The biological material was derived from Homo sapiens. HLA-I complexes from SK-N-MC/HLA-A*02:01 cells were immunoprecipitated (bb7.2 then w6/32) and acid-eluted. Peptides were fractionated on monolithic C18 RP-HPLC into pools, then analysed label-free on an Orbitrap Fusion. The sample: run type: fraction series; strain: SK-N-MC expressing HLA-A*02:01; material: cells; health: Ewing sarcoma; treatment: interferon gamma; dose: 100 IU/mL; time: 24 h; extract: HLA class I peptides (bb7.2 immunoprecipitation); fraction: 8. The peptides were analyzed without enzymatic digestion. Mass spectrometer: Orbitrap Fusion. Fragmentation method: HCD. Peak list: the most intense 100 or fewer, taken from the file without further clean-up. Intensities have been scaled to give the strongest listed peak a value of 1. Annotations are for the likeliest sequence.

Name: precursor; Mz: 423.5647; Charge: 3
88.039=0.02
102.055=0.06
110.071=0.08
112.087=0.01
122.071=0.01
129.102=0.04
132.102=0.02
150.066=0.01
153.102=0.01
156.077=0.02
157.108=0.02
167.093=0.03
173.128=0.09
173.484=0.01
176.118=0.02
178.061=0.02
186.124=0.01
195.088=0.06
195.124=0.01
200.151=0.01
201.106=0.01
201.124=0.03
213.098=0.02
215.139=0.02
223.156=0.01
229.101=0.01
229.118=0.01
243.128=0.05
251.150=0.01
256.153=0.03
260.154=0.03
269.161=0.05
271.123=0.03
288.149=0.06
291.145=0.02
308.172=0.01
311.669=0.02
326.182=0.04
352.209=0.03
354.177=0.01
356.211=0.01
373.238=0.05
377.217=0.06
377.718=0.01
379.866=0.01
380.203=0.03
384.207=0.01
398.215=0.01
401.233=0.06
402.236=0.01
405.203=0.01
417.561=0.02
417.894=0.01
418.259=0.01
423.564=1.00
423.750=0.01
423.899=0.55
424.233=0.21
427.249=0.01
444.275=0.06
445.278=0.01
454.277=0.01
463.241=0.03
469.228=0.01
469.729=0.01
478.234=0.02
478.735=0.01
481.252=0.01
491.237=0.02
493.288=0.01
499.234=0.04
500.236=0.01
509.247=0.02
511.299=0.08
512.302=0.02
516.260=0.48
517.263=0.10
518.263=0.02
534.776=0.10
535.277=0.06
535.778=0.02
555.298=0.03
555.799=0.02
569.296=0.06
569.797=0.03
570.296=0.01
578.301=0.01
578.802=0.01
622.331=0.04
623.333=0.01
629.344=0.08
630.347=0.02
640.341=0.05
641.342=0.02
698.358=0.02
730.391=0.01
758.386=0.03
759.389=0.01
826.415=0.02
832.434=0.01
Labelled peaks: 132.102 = y1 +L | 269.161 = y2 +H | 326.182 = y3 +G | 454.277 = y4 +K | 511.299 = y5 +G | 256.153 = y5 2+ | 640.341 = y6 +E | 377.217 = y7 2+ +I | 288.149 = b2 +RM | 401.233 = b3 +I | 516.260 = b4 +D | 629.344 = b5 +I | 758.386 = b6 +E | 569.296 = b10 2+ | 251.150 = y2-H2O | 308.172 = y3-H2O | 622.331 = y6-H2O | 311.669 = y6-H2O 2+ | 271.123 = b2-NH3 | 384.207 = b3-NH3 | 499.234 = b4-NH3 | 260.154 = a2 | 373.238 = a3 | 730.391 = a6 | 417.561 = precursor-H2O 3+ | 423.564 = precursor 3+ | 167.093 = GH-CO internal | 186.124 = GK internal | 195.088 = GH internal | 201.124 = ID-CO internal | 229.118 = ID internal | 380.203 = GKGH internal | 88.039 = imm(D) | 102.055 = imm(E) | 110.071 = imm(H) | 112.087 = imm(R-NH3) | 377.718 = y7 2+ 13C | 402.236 = b3 13C | 417.894 = precursor-H2O 3+ 13C | 423.899 = precursor 3+ 13C | 424.233 = precursor 3+ 13C2 | 500.236 = b4-NH3 13C | 512.302 = y5 13C | 517.263 = b4 13C | 518.263 = b4 13C2 | 569.797 = b10 2+ 13C | 570.296 = b10 2+ 13C2 | 623.333 = y6-H2O 13C | 630.347 = b5 13C | 641.342 = y6 13C | 759.389 = b6 13C
Call: RMIDIEGKGHL 0.99
Theoretical neutral mass: 1267.6707 Da; Mass error: +1.2 ppm; Bonds covered: 9 of 10; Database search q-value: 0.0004; Organism: Homo sapiens; Order not fixed by the main ion series: R1-M2